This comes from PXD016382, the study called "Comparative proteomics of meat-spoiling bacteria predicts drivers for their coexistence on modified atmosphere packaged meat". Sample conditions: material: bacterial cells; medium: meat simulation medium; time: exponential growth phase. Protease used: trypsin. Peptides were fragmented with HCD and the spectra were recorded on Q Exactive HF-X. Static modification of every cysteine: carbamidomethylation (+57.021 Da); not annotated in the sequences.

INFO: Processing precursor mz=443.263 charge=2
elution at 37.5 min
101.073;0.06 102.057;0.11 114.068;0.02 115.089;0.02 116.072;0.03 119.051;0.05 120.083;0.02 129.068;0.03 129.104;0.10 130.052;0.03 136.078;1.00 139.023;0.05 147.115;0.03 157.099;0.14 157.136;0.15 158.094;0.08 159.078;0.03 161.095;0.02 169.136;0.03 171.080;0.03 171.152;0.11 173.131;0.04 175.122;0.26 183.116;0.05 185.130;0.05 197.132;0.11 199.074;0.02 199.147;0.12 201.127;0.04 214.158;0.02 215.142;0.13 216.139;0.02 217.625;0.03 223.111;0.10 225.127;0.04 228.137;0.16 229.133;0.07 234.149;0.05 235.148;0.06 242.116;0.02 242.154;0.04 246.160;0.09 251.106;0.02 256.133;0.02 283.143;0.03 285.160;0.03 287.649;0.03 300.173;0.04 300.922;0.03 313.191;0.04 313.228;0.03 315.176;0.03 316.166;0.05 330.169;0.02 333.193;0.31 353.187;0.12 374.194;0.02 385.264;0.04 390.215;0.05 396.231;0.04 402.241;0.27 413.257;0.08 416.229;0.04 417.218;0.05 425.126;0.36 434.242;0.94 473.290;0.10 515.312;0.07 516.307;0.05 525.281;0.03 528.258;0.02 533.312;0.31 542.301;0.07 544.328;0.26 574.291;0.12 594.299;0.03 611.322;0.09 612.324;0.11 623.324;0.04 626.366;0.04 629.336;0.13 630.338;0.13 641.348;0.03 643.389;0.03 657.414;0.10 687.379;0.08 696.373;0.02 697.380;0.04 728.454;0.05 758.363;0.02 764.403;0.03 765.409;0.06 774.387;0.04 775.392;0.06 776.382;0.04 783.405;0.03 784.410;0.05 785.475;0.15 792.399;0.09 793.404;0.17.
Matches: {"EIQIPASK": "very strong"}
Modified residues: none | Bond coverage: 4 of 7 | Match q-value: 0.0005 | Protein match: HU family DNA-binding protein (hbs, A0A1D2JWY2) | Residues: 69-76 | Neutral mass: 884.511 Da | Stretches of unproven order: E1-I2, Q3-I4, P5-A6
Explained peaks:
| m/z | ion |
|---|---|
| 101.073 | imm(Q) |
| 102.057 | a1 |
| 129.104 | y1-H2O |
| 147.115 | y1 |
| 215.142 | a2 |
| 216.139 | y2-H2O |
| 225.127 | b2-H2O |
| 234.149 | y2 |
| 256.133 | PAS internal |
| 313.191 | y6-H2O^2 |
| 353.187 | b3-H2O |
| 402.241 | y4 |
| 626.366 | y6-NH3 |
| 643.389 | y6 |
Probable co-eluting peptide: KGNLESYVTSAR [z=3] - y1 175.122, y2 246.160, b3 300.173, y3 333.193, b4 413.257, y4 434.242, y5 533.312, b5 542.301, b6 629.336, b7 792.399